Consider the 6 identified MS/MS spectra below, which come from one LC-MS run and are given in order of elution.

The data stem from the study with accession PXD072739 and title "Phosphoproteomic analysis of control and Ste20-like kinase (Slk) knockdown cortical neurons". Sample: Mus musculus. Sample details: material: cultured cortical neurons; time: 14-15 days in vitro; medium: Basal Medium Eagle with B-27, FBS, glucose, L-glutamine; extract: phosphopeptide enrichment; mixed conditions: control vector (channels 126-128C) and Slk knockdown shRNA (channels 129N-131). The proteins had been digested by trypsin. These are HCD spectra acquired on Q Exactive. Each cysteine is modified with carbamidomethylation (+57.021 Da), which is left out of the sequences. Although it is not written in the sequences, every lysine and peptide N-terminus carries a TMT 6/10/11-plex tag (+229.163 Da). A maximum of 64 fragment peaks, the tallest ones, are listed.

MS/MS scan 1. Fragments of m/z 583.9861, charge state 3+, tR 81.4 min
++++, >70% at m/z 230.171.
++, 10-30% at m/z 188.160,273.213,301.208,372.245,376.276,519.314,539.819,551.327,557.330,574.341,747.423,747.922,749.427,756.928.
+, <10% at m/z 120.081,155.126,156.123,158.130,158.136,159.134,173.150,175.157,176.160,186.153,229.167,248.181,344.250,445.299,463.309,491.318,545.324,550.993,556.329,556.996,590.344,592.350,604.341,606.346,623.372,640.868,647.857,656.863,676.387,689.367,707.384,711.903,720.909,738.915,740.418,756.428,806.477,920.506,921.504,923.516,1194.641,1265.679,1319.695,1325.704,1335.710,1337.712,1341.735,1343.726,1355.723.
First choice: AAFSKDES[+79.9663]K - good, 95%
Modifications: phosphorylation on S8
Peak assignments: 120.081 F immonium, 230.171 cleaved tag, 273.213 a1, 301.208 b1, 344.250 a2, 372.245 b2, 376.276 y1, 445.299 y2-H3PO4, 491.318 a3, 519.314 b3, 539.819 b6++, 551.327 precursor-H3PO4+++, 574.341 y3-H3PO4, 604.341 b7++, 606.346 b4, 640.868 y7-H3PO4++, 676.387 y8-H3PO4++, 689.367 y4-H3PO4

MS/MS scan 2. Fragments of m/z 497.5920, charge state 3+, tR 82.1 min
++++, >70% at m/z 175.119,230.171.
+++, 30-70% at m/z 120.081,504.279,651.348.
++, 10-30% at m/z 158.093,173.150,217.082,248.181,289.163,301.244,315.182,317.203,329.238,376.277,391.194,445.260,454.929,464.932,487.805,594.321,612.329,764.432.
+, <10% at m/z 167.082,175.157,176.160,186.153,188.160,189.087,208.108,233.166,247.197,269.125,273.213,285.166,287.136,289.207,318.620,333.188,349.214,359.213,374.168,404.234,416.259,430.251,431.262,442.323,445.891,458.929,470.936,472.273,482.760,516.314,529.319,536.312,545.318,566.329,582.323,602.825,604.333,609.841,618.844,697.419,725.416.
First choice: SSS[+79.9663]RIFLSER - good, 85%; else SS[+79.9663]SRIFLSER - speculative, 10%
The site of the modification is ambiguous.
Modifications: phosphorylation on S3
Peak assignments (first sequence): 120.081 F immonium, 158.093 y1-NH3, 175.119 y1, 189.087 int SE-CO, 217.082 int SE, 230.171 cleaved tag, 287.136 y2-NH3, 289.207 a1, 315.182 b4-H3PO4++, 317.203 b1, 374.168 y3-NH3, 391.194 y3, 404.234 b2, 445.260 b6-H3PO4++, 464.932 precursor-H3PO4+++, 504.279 y4, 545.318 b8-H3PO4++, 609.841 b9-H3PO4++, 651.348 y5, 764.432 y6

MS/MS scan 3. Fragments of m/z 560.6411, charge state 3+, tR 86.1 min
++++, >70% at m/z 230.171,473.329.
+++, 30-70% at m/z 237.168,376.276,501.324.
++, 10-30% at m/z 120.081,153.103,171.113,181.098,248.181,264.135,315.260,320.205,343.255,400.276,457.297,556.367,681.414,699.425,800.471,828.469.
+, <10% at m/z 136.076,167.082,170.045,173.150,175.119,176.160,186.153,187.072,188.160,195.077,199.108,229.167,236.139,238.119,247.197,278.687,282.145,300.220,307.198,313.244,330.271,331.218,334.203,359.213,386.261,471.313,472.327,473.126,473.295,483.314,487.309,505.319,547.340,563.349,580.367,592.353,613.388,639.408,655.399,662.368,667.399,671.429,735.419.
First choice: LGTPTEPTT[+79.9663]PK - firm, 98%
Modifications: phosphorylation on T9
Peak assignments: 171.113 int TP-CO, 181.098 int TP-H2O, 199.108 int TP, 230.171 cleaved tag, 237.168 y2++, 278.687 y3-H3PO4++, 315.260 a1, 343.255 b1, 376.276 y1, 400.276 b2, 473.329 y2, 483.314 b3-H2O, 501.324 b3, 556.367 y3-H3PO4, 580.367 b4-H2O, 671.429 a5, 681.414 b5-H2O, 699.425 b5, 800.471 a6, 828.469 b6

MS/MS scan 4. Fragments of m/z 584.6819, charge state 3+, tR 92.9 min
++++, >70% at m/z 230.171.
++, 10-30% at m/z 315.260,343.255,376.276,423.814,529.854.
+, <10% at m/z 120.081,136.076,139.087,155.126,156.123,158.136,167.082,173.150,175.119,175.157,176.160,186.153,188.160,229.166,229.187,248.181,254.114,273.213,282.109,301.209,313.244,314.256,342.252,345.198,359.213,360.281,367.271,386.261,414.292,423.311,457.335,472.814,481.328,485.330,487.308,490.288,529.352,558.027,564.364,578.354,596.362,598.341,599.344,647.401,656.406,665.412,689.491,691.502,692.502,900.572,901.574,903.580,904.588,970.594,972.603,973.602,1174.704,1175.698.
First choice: IPSS[+79.9663]PDLKK - firm, 98%
Modifications: phosphorylation on S4
Peak assignments: 230.171 cleaved tag, 315.260 a1, 343.255 b1, 367.271 y2++, 376.276 y1, 423.814 y3++, 472.814 y4-NH3++, 481.328 y4++, 529.854 y5++, 564.364 y6-H3PO4++, 596.362 b4-H3PO4, 656.406 y8-H3PO4++

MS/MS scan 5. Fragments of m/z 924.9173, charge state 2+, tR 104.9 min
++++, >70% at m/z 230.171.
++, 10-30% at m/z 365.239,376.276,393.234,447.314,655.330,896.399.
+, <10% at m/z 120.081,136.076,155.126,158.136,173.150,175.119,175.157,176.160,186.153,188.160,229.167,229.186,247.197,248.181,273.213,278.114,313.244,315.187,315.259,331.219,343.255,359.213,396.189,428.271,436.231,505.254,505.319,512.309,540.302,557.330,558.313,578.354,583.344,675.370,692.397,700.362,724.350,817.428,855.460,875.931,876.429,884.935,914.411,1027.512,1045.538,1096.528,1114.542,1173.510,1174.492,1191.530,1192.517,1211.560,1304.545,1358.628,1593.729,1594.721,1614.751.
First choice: YFDS[+79.9663]GDYNMAK - firm, 99%
Modifications: phosphorylation on S4
Peak assignments: 120.081 F immonium, 136.076 Y immonium, 230.171 cleaved tag, 278.114 int YN, 365.239 a1, 376.276 y1, 393.234 b1, 447.314 y2, 505.254 y7-H2O++, 512.309 a2, 540.302 b2, 578.354 y3, 655.330 b3, 675.370 y4-NH3, 692.397 y4, 724.350 b4-H3PO4, 855.460 y5, 875.931 precursor-H3PO4++, 876.429 precursor-H3PO4++ M+1, 896.399 b6-H3PO4, 1027.512 y7, 1096.528 y8-H3PO4, 1173.510 b8-H3PO4, 1211.560 y9-H3PO4, 1304.545 b9-H3PO4, 1358.628 y10-H3PO4

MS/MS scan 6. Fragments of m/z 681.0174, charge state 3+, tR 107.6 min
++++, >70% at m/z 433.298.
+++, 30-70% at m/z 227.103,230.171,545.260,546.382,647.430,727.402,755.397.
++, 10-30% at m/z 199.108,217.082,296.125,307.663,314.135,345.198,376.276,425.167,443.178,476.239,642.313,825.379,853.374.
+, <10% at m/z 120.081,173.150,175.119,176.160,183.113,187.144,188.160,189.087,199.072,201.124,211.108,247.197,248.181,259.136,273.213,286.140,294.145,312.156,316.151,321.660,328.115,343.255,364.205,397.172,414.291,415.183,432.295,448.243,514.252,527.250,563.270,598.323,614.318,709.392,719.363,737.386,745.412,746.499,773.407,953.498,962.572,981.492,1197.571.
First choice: DMS[+79.9663]PLPESEVTLGK - firm, 99%
Modifications: phosphorylation on S3
Peak assignments: 183.113 int VT-H2O, 189.087 int ES-CO, 199.072 int ES-H2O, 199.108 int PE-CO, 201.124 int VT, 217.082 int ES, 227.103 int PE, 230.171 cleaved tag, 296.125 int PES-H2O, 314.135 int PES, 316.151 int SEV, 345.198 b1, 376.276 y1, 433.298 y2, 443.178 int PESE, 448.243 a2, 476.239 b2, 545.260 b3-H3PO4, 546.382 y3, 642.313 b4-H3PO4, 647.430 y4, 746.499 y5, 755.397 b5-H3PO4, 825.379 a5, 853.374 b5, 962.572 y7, 981.492 b7-H3PO4, 1197.571 b9-H3PO4